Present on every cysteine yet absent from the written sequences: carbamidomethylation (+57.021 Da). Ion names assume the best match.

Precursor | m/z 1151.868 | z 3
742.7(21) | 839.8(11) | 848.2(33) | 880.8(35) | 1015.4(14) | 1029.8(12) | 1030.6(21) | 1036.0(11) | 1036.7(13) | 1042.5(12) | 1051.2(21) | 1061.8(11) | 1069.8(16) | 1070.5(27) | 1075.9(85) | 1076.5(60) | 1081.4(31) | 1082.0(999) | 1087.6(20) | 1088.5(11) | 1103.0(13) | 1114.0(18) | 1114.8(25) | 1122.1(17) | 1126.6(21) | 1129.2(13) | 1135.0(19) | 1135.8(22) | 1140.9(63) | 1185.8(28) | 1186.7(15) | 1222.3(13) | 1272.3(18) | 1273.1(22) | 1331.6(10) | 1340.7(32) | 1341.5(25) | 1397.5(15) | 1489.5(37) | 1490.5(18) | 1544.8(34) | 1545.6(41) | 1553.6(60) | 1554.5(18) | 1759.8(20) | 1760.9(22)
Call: unassigned
Observed mass: 3452.582 Da

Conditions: The sample was obtained from Homo sapiens. Sample details: strain: BT474; material: isolated integrin-associated adhesion complexes. Recorded on LTQ FT. Fragment m/z values are accurate only to about 0.5.